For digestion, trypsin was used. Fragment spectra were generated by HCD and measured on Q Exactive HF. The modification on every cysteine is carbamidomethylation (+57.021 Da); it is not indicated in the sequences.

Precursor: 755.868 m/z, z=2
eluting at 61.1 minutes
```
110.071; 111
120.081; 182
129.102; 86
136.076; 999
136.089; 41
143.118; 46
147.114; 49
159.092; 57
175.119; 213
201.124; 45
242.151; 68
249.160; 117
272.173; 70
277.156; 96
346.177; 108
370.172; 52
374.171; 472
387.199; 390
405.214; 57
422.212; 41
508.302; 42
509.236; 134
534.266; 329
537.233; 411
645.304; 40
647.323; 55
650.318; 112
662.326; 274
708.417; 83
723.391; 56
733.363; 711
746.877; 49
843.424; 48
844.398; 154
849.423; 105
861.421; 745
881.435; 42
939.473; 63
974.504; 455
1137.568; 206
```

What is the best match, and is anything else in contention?
(pyro)-QYVYLQAQFPDR (0.99)

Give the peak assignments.
Imm-Y = 136.076, y7 = 861.421, y6 = 733.363, b3 = 374.171, y8 = 974.504, b4 = 537.233, y3 = 387.199, y4 = 534.266, y5 = 662.326, y1 = 175.119, y9 = 1137.568, Imm-F = 120.081, y7-NH3 = 844.398, a4 = 509.236, YL-CO internal = 249.160, b5 = 650.318, a3 = 346.177, YL internal = 277.156, LQ internal = 242.151, YLQ internal = 405.214, y3-NH3 = 370.172, y7-H2O^2 = 422.212, y5-NH3 = 645.304

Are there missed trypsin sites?
No site was missed.